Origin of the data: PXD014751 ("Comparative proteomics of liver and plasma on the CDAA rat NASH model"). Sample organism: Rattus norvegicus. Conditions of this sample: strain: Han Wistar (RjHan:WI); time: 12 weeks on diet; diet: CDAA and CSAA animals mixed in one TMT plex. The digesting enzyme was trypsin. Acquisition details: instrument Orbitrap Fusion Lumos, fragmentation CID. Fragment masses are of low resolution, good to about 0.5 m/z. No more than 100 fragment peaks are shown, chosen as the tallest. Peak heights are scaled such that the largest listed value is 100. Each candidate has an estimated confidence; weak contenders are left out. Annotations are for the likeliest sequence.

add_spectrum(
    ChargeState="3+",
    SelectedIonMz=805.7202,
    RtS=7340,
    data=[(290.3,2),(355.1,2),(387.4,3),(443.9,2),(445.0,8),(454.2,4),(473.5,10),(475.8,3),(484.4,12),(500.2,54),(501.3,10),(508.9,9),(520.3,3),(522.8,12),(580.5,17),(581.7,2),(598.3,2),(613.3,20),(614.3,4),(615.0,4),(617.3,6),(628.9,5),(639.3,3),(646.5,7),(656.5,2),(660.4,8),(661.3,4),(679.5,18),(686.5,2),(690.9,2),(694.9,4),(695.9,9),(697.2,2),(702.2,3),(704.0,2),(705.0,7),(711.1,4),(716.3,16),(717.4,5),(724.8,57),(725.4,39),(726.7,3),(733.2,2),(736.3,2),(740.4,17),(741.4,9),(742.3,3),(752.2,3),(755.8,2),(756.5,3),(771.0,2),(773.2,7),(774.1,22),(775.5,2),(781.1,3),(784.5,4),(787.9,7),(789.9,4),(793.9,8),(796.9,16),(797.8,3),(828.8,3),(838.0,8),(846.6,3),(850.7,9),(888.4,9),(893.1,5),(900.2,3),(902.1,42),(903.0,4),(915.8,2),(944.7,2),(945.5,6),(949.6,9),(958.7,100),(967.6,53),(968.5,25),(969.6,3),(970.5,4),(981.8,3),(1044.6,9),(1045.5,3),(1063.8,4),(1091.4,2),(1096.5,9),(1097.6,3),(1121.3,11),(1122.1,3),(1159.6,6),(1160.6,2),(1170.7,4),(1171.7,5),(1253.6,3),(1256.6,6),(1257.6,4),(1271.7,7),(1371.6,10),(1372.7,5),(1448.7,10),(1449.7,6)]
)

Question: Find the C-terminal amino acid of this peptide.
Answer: Residue: arginine (R).

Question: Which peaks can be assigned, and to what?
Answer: {"y2 +DR": 290.3, "y4 +PL": 500.2, "y5 +L": 613.3, "y6 +Q": 741.4, "y8 +PE": 967.6, "y8^2": 484.4, "y9 +E": 1096.5, "y10 +C(cam)": 1256.6, "y10^2": 628.9, "y11 +D": 1371.6, "y11^2": 686.5, "y15^2": 850.7, "b2 +(tmt)-SH": 454.2, "b3 +Y": 617.3, "b4 +V": 716.3, "b6 +GD": 888.4, "b6^2": 445.0, "b7 +G": 945.5, "b7^2": 473.5, "b8 +V": 1044.6, "b8^2": 522.8, "b9 +D": 1159.6, "b9^2": 580.5, "b10^2 +C(cam)": 660.4, "b11 +E": 1448.7, "b11^2": 724.8, "b13^2 +PE": 838.0, "b14^2 +Q": 902.1, "b15^2 +L": 958.7, "b18^2 +PLD": 1121.3, "b15-H2O^2 or y8-H2O": 949.6, "y4 13C": 501.3, "y5 13C": 614.3, "b4 13C": 717.4, "y6 13C": 742.3, "y8 13C": 968.5, "b8 13C": 1045.5, "y9 13C": 1097.6, "b9 13C": 1160.6, "y10 13C": 1257.6, "y11 13C": 1372.7, "b11 13C": 1449.7}

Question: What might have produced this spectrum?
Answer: (tmt)-SHYVGDGVDC(cam)EPEQLPLDR (very strong, 99%)

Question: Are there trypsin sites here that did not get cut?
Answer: Zero missed sites.

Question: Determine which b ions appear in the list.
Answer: b2, b3, b4, b6, b7, b8, b9, b10, b11, b13, b14, b15 and b18.

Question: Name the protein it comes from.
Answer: Stabilin-2 (Stab2, Q8CFM6), residues 1020 to 1038; number of other genes with the same peptide: 1.